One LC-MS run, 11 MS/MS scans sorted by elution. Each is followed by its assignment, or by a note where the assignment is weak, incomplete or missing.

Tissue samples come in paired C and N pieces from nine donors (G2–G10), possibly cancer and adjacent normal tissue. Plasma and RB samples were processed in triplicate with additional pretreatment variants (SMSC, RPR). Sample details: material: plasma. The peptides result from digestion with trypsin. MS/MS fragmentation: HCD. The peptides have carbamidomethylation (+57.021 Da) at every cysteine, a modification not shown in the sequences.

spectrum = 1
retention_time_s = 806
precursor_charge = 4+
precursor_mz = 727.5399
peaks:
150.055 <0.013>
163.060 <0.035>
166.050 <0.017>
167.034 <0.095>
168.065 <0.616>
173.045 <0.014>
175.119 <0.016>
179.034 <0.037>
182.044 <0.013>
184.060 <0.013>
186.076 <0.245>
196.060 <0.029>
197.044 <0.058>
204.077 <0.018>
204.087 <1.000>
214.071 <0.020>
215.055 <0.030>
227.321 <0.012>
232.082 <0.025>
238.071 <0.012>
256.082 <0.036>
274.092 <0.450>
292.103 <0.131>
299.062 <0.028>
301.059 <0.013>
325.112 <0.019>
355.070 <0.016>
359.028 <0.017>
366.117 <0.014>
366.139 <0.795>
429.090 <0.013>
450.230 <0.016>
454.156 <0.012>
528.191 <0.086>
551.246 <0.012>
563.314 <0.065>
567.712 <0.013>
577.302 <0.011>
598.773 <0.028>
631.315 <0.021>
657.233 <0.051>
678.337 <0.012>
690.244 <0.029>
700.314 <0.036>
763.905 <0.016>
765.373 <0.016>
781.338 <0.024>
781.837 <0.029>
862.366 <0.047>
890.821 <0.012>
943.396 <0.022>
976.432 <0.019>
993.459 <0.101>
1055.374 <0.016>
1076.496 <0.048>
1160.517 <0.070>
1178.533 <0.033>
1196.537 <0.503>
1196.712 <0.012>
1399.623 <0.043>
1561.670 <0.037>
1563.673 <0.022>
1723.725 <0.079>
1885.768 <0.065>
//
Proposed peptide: N(+1913.68)NSDISSTR
Conf.: 0.90
Bond coverage: 5 of 8
Order not shown by the fragments: S6-T8
Labelled peaks: 168.065 [ox HexNAc-2H2O], 175.119 [y1], 186.076 [ox HexNAc-H2O], 204.087 [ox HexNAc], 274.092 [ox NeuAc-H2O], 292.103 [ox NeuAc], 366.139 [ox HexHexNAc], 450.230 [y4], 528.191 [ox Hex2HexNAc], 563.314 [y5], 598.773 [Y1++], 657.233 [ox HexHexNAcNeuAc], 678.337 [y6], 700.314 [Y2++], 765.373 [y7], 781.338 [Y3++], 781.837 [Y3++ isotope], 862.366 [Y4++], 943.396 [Y5++], 993.459 [Y0], 1196.537 [Y1], 1399.623 [Y2], 1561.670 [Y3], 1723.725 [Y4], 1885.768 [Y5]

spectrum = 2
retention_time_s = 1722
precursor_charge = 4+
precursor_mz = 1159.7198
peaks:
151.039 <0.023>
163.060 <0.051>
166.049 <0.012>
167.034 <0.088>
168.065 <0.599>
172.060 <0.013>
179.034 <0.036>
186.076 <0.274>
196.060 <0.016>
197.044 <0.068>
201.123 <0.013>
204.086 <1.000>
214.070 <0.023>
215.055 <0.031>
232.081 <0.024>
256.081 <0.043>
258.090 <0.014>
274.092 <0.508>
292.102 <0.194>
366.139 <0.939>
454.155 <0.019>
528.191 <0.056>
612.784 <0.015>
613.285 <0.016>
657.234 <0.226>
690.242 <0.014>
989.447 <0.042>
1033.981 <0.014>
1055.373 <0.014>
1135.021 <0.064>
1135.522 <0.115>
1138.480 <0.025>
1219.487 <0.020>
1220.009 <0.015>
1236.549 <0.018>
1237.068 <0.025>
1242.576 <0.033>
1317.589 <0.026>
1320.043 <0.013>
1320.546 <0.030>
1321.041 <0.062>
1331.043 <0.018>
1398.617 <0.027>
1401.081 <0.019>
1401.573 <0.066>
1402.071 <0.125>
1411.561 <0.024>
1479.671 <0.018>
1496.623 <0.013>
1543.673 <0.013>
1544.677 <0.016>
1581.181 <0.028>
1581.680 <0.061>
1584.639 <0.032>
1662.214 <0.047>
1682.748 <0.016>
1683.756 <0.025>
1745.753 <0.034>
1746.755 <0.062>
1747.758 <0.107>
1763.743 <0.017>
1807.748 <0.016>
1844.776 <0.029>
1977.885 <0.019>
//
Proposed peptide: unassigned

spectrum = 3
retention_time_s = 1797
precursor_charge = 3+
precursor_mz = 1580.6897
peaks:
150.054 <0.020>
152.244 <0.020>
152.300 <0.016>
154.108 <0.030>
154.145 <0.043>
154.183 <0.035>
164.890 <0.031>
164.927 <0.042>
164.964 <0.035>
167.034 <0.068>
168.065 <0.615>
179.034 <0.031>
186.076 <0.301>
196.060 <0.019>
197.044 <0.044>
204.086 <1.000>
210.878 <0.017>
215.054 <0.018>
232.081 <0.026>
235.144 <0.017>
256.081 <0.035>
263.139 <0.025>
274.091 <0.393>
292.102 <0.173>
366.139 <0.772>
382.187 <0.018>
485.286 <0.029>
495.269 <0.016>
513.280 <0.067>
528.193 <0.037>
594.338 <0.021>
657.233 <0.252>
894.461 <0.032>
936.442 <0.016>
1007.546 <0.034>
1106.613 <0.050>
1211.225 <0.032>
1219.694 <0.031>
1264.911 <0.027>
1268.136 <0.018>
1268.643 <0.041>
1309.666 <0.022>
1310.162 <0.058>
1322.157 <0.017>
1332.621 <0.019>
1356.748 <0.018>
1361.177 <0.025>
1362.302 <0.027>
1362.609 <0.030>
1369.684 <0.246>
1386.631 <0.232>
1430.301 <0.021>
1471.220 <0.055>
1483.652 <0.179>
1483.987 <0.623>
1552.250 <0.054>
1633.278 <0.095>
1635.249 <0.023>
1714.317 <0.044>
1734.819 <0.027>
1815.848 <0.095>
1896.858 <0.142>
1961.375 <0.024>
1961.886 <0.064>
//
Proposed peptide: VYIHPFHLVIHN(+2204.77)ESTCEQLAK
Conf.: 0.90
Bond coverage: 8 of 20
Order not shown by the fragments: V1-Y2, I3-H4, P5-H7, N12-E13, S14-K21
Labelled peaks: 168.065 [ox HexNAc-2H2O], 186.076 [ox HexNAc-H2O], 204.086 [ox HexNAc], 235.144 [a2], 263.139 [b2], 274.091 [ox NeuAc-H2O], 292.102 [ox NeuAc], 366.139 [ox HexHexNAc], 382.187 [int(HPF)], 485.286 [a4], 495.269 [b4-H2O], 513.280 [b4], 528.193 [ox Hex2HexNAc], 594.338 [int(PFHLV)], 657.233 [ox HexHexNAcNeuAc], 894.461 [b7], 936.442 [y8], 1007.546 [b8], 1106.613 [b9], 1219.694 [b10], 1268.136 [Y0++], 1268.643 [Y0++ isotope], 1356.748 [b11], 1369.684 [Y1++], 1471.220 [Y2++], 1552.250 [Y3++], 1633.278 [Y4++]

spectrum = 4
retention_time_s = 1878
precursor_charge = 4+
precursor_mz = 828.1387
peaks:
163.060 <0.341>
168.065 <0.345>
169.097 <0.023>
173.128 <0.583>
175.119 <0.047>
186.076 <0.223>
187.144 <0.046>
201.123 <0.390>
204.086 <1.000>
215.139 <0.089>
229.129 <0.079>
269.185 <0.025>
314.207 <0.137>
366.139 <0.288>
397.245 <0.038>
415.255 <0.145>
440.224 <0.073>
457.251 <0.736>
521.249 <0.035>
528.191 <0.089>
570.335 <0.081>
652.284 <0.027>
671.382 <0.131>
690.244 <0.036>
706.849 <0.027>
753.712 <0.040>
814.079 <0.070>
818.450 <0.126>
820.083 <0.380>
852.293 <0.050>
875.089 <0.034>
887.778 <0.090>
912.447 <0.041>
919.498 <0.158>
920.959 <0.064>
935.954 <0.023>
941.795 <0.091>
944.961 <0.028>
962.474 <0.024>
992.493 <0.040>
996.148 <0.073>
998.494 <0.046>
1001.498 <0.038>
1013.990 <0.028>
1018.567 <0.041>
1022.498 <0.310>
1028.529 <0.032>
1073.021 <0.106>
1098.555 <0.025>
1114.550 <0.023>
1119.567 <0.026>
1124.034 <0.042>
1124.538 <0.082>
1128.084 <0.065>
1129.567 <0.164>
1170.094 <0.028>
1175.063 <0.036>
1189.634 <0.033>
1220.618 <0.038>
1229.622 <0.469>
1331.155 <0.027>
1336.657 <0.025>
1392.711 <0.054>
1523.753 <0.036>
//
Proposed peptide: TVLTPATNHMGN(+1054.37)VTFTIPANR
Conf.: 0.90
Bond coverage: 11 of 20
Order not shown by the fragments: T1-V2, P5-M10, G11-N12, P18-N20
Labelled peaks: 168.065 [ox HexNAc-2H2O], 169.097 [int(PA)], 173.128 [a2], 175.119 [y1], 186.076 [ox HexNAc-H2O], 187.144 [int(LT-CO)], 201.123 [b2], 204.086 [ox HexNAc], 215.139 [int(LT)], 229.129 [y4++], 314.207 [b3], 366.139 [ox HexHexNAc], 397.245 [b4-H2O], 415.255 [b4], 440.224 [y4-NH3], 457.251 [y4], 521.249 [int(PATNH)], 528.191 [ox Hex2HexNAc], 570.335 [y5], 652.284 [int(PATNHM)], 671.382 [y6], 818.450 [y7], 820.083 [Y1+++], 887.778 [Y2+++], 912.447 [y17-NH3++], 919.498 [y8], 920.959 [y17++], 941.795 [Y3+++], 962.474 [y18-H2O++], 1018.567 [y9], 1128.084 [Y0++], 1189.634 [y11], 1229.622 [Y1++], 1331.155 [Y2++], 1336.657 [b13]

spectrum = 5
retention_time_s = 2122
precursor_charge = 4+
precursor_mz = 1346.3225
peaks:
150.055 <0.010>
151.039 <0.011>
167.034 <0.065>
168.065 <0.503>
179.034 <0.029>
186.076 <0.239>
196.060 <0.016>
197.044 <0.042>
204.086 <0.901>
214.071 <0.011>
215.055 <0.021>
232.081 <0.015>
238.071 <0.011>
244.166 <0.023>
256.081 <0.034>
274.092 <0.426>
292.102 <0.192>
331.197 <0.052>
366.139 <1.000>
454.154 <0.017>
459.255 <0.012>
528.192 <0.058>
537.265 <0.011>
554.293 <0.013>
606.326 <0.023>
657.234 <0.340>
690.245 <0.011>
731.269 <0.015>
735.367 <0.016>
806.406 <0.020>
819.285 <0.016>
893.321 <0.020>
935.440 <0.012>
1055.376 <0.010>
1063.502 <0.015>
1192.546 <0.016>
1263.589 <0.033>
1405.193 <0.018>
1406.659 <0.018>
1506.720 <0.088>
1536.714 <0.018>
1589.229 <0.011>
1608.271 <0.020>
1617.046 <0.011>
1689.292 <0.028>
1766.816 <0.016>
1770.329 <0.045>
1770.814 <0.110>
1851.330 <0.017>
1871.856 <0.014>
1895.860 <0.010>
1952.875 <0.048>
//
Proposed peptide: LPTQNITFQTESSVAEQEAEFQSPK, glycosylated (about 2571 Da of glycan, composition uncertain), taking the precursor as the M+2 isotope peak
Conf.: 0.90
Labelled peaks: 168.065 [ox HexNAc-2H2O], 186.076 [ox HexNAc-H2O], 204.086 [ox HexNAc], 244.166 [y2], 274.092 [ox NeuAc-H2O], 292.102 [ox NeuAc], 331.197 [y3], 366.139 [ox HexHexNAc], 459.255 [y4], 528.192 [ox Hex2HexNAc], 537.265 [b5-NH3], 554.293 [b5], 606.326 [y5], 657.234 [ox HexHexNAcNeuAc], 735.367 [y6], 806.406 [y7], 935.440 [y8], 1063.502 [y9], 1192.546 [y10], 1263.589 [y11], 1506.720 [Y1++], 1536.714 [y14], 1608.271 [Y2++], 1689.292 [Y3++], 1766.816 [y16], 1851.330 [Y5++]

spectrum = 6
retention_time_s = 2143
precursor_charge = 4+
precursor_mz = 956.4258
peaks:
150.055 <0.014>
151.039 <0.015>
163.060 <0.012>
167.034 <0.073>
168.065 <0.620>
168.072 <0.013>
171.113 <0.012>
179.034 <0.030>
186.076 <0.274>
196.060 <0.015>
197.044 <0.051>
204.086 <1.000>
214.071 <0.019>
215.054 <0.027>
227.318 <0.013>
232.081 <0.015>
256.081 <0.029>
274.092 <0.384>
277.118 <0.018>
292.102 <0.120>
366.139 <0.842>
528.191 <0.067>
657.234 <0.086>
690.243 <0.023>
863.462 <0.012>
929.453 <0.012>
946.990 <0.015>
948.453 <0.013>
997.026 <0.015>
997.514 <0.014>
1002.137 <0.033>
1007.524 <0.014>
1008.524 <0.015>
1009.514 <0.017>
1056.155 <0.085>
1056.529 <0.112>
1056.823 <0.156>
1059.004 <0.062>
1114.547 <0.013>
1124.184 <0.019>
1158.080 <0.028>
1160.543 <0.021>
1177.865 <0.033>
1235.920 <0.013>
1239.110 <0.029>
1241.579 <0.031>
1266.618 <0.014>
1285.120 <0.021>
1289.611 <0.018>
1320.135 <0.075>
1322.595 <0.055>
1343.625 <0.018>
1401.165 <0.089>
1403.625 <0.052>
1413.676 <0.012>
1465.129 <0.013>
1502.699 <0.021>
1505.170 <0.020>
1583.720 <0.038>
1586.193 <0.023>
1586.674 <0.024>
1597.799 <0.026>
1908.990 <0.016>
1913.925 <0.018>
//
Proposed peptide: unknown

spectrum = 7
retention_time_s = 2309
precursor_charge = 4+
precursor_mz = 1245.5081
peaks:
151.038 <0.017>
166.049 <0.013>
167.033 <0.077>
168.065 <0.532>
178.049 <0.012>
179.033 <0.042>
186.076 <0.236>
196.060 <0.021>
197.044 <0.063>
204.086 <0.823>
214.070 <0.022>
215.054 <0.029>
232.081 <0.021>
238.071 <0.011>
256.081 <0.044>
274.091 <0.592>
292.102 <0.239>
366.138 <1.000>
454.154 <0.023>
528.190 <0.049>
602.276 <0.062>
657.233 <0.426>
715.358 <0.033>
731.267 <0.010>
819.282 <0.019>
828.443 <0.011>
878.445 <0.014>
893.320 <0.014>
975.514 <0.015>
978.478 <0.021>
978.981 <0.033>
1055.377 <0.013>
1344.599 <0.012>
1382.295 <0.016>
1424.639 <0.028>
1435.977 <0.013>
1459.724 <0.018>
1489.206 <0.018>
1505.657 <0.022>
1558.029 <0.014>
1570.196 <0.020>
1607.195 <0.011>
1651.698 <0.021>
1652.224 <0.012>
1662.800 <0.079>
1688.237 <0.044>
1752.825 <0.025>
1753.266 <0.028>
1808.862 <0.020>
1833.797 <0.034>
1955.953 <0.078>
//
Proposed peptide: not identified

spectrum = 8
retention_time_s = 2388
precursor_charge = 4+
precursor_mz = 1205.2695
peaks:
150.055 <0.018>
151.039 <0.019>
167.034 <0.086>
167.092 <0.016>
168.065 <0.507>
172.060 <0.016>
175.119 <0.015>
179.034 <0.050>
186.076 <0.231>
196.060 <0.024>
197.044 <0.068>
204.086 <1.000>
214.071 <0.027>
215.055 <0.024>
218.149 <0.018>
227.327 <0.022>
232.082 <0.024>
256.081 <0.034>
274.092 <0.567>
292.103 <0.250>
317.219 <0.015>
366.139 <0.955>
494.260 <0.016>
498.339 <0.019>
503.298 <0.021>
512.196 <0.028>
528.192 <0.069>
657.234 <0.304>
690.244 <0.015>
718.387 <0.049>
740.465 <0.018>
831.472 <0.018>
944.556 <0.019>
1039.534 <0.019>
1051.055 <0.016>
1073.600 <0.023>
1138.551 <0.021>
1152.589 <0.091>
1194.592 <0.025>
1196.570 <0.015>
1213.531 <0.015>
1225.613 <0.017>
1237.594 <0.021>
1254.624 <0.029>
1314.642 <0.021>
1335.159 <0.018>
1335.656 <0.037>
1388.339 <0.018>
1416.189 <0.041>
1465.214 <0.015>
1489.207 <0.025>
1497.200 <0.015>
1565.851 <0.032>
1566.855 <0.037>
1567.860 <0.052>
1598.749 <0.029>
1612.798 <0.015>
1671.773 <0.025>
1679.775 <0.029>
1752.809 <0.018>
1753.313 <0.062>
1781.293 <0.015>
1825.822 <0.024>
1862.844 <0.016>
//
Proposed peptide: VLSN(+2715.96)NSDANLELINTWVAK isolated at M+1
Conf.: 0.90
Bond coverage: 7 of 18
Order not shown by the fragments: V1-L10, N14-T15, A18-K19
Labelled peaks: 168.065 [ox HexNAc-2H2O], 186.076 [ox HexNAc-H2O], 204.086 [ox HexNAc], 218.149 [y2], 274.092 [ox NeuAc-H2O], 292.103 [ox NeuAc], 317.219 [y3], 366.139 [ox HexHexNAc], 503.298 [y4], 512.196 [ox HexHexNAcFuc], 528.192 [ox Hex2HexNAc], 657.234 [ox HexHexNAcNeuAc], 718.387 [y6], 831.472 [y7], 944.556 [y8], 1051.055 [Y0++], 1073.600 [y9], 1152.589 [Y1++], 1225.613 [Y1+Fuc++], 1335.159 [Y3++], 1335.656 [Y3++ isotope], 1416.189 [Y4++], 1497.200 [Y5++]

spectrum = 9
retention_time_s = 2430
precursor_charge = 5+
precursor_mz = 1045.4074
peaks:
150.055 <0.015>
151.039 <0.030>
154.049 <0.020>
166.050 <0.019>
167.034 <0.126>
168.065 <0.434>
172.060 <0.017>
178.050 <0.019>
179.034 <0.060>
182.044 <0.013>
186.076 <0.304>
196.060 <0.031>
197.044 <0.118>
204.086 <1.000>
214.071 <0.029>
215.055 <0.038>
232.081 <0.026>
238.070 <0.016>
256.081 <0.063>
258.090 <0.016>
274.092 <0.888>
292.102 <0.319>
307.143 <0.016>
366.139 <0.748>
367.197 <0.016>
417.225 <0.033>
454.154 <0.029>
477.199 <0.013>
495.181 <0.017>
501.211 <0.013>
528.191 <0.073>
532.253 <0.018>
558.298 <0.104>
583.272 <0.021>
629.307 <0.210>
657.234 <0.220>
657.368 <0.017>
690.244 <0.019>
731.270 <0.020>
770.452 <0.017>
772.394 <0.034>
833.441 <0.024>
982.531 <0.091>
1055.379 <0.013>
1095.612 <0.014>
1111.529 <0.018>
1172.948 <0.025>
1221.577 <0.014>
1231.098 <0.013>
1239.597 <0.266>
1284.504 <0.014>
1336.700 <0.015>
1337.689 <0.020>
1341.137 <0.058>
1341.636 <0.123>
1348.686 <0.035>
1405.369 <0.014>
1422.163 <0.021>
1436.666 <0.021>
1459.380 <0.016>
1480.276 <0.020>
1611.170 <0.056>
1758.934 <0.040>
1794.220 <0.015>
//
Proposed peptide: unknown

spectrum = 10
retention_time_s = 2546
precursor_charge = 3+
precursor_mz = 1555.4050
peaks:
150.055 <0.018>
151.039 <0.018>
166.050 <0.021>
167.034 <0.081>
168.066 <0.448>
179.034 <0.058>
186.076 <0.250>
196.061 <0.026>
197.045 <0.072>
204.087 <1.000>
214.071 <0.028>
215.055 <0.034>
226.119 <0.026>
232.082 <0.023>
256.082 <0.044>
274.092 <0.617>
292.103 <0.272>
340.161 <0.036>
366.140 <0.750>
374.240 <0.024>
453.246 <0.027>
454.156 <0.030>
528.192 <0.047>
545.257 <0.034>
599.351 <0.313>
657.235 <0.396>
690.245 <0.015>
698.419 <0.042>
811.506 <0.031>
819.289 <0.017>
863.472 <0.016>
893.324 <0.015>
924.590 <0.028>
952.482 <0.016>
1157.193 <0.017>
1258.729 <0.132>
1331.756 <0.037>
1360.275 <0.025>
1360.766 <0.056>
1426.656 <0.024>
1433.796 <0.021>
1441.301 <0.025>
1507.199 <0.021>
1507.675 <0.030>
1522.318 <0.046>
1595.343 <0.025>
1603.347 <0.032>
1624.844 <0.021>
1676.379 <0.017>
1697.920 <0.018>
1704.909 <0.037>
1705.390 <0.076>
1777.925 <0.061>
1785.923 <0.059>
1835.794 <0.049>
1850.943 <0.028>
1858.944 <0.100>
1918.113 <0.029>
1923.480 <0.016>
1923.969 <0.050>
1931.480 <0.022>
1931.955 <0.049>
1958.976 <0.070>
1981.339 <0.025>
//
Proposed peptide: VGQLQLSHN(+2350.83)LSLVILVPQNLK
Conf.: 0.90
Bond coverage: 6 of 20
Order not shown by the fragments: V1-H8, N9-V13, P17-Q18, N19-K21
Labelled peaks: 168.066 [ox HexNAc-2H2O], 186.076 [ox HexNAc-H2O], 204.087 [ox HexNAc], 226.119 [int(PQ)], 274.092 [ox NeuAc-H2O], 292.103 [ox NeuAc], 340.161 [int(PQN)], 366.140 [ox HexHexNAc], 374.240 [y3], 453.246 [int(PQNL)], 528.192 [ox Hex2HexNAc], 599.351 [y5], 657.235 [ox HexHexNAcNeuAc], 698.419 [y6], 811.506 [y7], 863.472 [b8], 924.590 [y8], 1157.193 [Y0++], 1258.729 [Y1++], 1331.756 [Y1+Fuc++], 1360.275 [Y2++], 1360.766 [Y2++ isotope], 1441.301 [Y3++], 1522.318 [Y4++], 1603.347 [Y5++]

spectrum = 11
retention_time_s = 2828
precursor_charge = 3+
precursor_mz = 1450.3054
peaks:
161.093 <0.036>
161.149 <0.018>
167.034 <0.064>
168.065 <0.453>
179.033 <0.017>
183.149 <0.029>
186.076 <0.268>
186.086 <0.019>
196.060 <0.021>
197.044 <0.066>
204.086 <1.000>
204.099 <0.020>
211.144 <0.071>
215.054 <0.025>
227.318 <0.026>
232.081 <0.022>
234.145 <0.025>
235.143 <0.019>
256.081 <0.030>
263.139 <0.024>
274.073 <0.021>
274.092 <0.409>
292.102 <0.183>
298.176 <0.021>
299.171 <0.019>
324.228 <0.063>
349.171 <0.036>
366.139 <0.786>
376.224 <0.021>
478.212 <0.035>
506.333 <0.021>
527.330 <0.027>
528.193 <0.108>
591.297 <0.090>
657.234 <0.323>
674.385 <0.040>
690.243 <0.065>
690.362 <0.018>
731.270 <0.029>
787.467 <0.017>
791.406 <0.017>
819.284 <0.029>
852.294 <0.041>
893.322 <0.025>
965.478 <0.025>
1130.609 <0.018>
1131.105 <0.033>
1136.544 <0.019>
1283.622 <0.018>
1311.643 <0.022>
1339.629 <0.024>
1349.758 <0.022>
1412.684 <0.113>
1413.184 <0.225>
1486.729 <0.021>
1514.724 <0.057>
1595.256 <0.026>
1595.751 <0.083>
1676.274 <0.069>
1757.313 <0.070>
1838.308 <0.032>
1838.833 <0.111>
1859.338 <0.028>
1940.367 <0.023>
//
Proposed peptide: VYLQGLIDCYLFGNSSTVLEDSK, glycosylated (about 1728 Da of glycan, composition uncertain)
Conf.: 0.90
Labelled peaks: 168.065 [ox HexNAc-2H2O], 186.076 [ox HexNAc-H2O], 186.086 [int(QG)], 204.086 [ox HexNAc], 234.145 [y2], 235.143 [a2], 263.139 [b2], 299.171 [int(LQG)], 349.171 [y3], 366.139 [ox HexHexNAc], 376.224 [b3], 478.212 [y4], 528.193 [ox Hex2HexNAc], 591.297 [y5], 674.385 [b6], 690.362 [y6], 787.467 [b7], 791.406 [y7], 965.478 [y9], 1136.544 [y11], 1283.622 [y12], 1412.684 [Y1++], 1413.184 [Y1++ isotope], 1595.256 [Y3++], 1595.751 [Y3++ isotope], 1676.274 [Y4++], 1757.313 [Y5++]